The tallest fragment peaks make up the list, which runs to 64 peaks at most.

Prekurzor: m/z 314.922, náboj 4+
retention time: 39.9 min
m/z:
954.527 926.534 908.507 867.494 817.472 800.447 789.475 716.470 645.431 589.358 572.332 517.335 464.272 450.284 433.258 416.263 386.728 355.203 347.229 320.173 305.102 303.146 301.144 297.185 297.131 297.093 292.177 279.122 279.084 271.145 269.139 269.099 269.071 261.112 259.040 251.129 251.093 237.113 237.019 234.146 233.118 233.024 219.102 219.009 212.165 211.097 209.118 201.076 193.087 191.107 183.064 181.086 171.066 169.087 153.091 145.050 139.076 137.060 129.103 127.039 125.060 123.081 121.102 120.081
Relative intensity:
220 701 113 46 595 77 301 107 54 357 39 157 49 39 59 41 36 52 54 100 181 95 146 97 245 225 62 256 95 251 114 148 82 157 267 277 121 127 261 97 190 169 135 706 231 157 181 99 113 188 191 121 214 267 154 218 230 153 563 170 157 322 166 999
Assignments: [(303.146, "y2+"), (320.173, "b2+"), (433.258, "b3+"), (589.358, "b4+"), (817.472, "b6+"), (954.527, "b7+"), (572.332, "b4-NH3+"), (800.447, "b6-NH3+"), (292.177, "a2+"), (789.475, "a6+"), (926.534, "a7+"), (120.081, "imm F")]
Proposed peptide: RYLRVEHHF (0.99)
Elemental formula: C58H85N19O13
Calculated monoisotopic mass: 1255.6574 Da
Explained intensity: 29%
Bonds covered: 5 of 8
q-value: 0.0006
Source protein: Acetyl-CoA carboxylase 2 (ACACB, O00763)
Taxon: Homo sapiens
Precursor neutral mass: 1255.659 Da

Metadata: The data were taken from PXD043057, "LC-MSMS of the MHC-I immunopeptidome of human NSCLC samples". Material from Homo sapiens was analysed. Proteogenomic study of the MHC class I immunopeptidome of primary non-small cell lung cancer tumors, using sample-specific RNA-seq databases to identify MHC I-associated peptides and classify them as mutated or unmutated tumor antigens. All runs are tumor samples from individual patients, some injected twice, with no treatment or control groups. The sample: material: lung tumor tissue; clinical group: non-small cell lung carcinoma; extract: MHC class I immunoprecipitation (W6/32), eluted peptides. A protease was not used on the sample before the peptides were measured. Source instrument: orbitrap.